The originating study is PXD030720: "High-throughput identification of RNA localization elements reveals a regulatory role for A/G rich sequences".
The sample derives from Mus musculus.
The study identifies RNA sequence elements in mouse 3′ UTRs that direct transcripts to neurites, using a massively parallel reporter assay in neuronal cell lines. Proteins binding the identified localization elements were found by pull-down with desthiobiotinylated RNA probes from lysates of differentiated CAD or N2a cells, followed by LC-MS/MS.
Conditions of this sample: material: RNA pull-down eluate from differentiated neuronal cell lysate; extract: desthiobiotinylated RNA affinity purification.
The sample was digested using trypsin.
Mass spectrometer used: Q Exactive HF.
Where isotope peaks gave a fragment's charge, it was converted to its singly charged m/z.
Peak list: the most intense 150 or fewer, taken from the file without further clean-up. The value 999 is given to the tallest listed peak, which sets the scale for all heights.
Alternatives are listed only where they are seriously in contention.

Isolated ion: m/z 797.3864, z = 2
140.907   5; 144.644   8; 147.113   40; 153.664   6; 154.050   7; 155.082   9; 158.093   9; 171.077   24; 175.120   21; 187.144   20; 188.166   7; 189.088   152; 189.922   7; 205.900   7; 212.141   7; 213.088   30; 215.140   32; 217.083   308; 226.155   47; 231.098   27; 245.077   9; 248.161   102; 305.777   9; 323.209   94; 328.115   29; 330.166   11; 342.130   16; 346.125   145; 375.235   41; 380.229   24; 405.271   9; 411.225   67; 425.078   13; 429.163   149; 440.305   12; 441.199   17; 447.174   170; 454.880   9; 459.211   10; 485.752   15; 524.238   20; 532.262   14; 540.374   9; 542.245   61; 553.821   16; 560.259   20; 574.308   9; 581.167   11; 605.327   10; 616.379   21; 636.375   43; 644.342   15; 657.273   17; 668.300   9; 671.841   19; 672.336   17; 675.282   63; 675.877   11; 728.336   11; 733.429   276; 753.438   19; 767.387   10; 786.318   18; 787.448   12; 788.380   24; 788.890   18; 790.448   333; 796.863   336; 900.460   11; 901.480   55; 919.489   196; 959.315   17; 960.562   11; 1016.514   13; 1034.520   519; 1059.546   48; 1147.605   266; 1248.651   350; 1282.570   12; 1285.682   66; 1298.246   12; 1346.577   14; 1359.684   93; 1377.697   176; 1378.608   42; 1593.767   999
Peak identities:
y1 147.113
y2 248.161
y3 411.225
y5 636.375
y6 733.429
y7 790.448
y8 919.489
y9 1034.520
y10 1147.605
y10^2+ 574.308
y11 1248.651
y12 1377.697
b2 217.083
b3 346.125
b4 447.174
b5 560.259
b6 675.282
y8-H2O 901.480
y9-H2O 1016.514
y12-H2O 1359.684
b3-H2O 328.115
b4-H2O 429.163
b5-H2O 542.245
b6-H2O 657.273
b7-H2O 786.318
a2 189.088
a5 532.262
precursor-H2O^2+ 788.380
precursor 1593.767
internal GP 155.082
internal TL-CO 187.144
internal ET-H2O 213.088
internal TL 215.140
internal PK 226.155
internal ET 231.098
internal DE 245.077
internal PPK 323.209
internal TLD 330.166
internal GPPK 380.229
internal ETLD 459.211
Best candidate: SEETLDEGPPKYTK
Conf.: confident, 99%
Next best: none
Chemical formula: C69H108N16O27 | Monoisotopic mass: 1592.7570 Da | Backbone bonds with an ion: 11 of 13 | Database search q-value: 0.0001 | From protein: Peptidyl-prolyl cis-trans isomerase FKBP3 (Fkbp3, Q62446) | Protein positions: 100-113 | Precursor neutral mass: 1592.758 Da